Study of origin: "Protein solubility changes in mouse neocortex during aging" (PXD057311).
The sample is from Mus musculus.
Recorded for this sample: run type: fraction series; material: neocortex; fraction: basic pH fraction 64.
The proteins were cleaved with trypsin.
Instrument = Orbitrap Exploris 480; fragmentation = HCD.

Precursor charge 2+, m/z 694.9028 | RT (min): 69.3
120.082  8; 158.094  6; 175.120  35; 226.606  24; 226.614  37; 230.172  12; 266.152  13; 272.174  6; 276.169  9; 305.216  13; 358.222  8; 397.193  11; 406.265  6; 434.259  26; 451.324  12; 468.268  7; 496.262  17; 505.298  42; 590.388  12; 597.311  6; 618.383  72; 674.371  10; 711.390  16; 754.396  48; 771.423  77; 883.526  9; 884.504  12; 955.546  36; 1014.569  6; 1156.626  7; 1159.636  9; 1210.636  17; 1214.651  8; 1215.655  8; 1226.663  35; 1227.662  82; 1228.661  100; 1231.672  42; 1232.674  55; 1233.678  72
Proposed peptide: (+304.21)-EALPPAMVTR (prob. 99%)
Modifications: a TMTpro tag on the N-terminus
Molecular formula: C55[13C]7H106N14[15N]2O17S
Mass error: +6.6 ppm
Cleavages seen: 8 of 9
From protein: MTOR-associated protein MEAK7 (Meak7, Q8K0P3)
Species: Mus musculus
Residues the ladder does not order: P5-A6
Labelled peaks: 771.423 = y7 | 618.383 = b3 | 754.396 = y7-NH3 | 505.298 = b2 | 955.546 = y9 | 175.120 = y1 | 434.259 = b1 | 496.262 = internal-PPAMV | 266.152 = internal-PPA | 305.216 = cleaved tag | 590.388 = a3 | 884.504 = y8 | 397.193 = internal-PPAM | 674.371 = y6 | 276.169 = y2 | 883.526 = b6 | 1014.569 = b7 | 158.094 = y1-NH3 | 597.311 = internal-PPAMVT | 406.265 = a1